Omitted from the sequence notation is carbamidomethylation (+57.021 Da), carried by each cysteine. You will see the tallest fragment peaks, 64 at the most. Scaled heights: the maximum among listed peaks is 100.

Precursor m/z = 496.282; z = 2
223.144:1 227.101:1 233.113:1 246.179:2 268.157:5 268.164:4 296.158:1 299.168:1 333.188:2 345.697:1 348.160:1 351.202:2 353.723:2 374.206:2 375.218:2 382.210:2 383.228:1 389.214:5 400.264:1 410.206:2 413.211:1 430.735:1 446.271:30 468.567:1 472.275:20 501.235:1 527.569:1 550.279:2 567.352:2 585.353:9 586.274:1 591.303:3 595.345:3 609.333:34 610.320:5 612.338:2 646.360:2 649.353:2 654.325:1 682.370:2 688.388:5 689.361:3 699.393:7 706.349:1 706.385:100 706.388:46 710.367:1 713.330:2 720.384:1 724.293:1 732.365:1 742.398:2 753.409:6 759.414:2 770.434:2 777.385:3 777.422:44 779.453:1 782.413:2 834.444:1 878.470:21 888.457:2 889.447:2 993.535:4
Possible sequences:
1. LTAPYLSAR [very high]
PTMs: none
Elemental formula: C45H74N12O13
Calculated monoisotopic mass: 990.5498 Da
Matched intensity: 46%
Source protein: Protein MON2 (MON2, P48563)
Residues: 1534-1542
Taxon: Saccharomyces cerevisiae
Observed mass: 990.549 Da
Stretches of unproven order: S7-R9
Ion assignments: y(3) at 333.188, y(4) at 446.271, y(5) at 609.333, y(6) at 706.388, y(7) at 777.422, y(7)^2+ at 389.214, y(8) at 878.470, b(4) at 383.228, y(6)-17 at 689.361, y(7)-18 at 759.414, y(8)-18^2+ at 430.735, b(3)-18 at 268.164, internal PYL at 374.206

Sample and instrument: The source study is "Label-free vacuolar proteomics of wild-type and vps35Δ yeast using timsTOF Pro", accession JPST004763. The biological source of the sample is Saccharomyces cerevisiae. Experimental condition: strain: BY4741; material: isolated vacuoles; genotype: vps35 deletion; time: stationary phase. Peptides were produced with trypsin as the protease. Measurements were performed with timsTOF Pro as the instrument.